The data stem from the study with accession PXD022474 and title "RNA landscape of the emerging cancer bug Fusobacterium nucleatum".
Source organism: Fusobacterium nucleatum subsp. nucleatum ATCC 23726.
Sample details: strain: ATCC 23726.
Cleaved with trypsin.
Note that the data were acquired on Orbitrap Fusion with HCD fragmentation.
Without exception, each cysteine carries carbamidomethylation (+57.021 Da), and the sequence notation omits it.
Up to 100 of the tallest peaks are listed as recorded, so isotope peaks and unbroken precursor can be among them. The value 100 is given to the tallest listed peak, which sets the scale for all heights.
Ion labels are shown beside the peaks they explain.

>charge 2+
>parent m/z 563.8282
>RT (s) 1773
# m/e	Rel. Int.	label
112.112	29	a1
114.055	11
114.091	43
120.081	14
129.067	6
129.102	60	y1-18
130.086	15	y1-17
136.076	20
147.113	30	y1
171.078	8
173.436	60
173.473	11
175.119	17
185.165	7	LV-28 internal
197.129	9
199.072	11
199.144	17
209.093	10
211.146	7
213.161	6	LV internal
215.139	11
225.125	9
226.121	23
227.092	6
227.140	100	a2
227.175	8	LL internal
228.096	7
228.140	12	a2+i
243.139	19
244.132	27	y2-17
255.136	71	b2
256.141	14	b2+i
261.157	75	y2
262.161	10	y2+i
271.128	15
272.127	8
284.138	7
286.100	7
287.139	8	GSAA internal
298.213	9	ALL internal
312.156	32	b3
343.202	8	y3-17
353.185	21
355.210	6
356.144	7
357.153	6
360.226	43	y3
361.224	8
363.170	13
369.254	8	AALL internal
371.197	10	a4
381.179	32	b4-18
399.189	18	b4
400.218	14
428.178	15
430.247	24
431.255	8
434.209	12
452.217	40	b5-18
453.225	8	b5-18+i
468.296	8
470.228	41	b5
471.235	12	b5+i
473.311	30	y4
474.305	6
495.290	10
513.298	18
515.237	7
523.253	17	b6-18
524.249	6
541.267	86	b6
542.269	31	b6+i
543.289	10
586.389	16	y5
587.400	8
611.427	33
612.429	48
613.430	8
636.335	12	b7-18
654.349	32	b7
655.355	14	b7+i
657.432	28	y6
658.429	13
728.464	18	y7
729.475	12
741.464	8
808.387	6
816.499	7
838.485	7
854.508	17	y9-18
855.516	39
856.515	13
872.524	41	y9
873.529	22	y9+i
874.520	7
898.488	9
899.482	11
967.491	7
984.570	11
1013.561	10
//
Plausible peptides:
  [+26.0157]-LDGSAALLVNK | 0.90
Error: +2.2 ppm | Share of listed intensity explained: 57% | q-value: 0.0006 | Protein's organism: Fusobacterium nucleatum | Observed mass: 1125.642 Da | Stretches of unproven order: L1-D2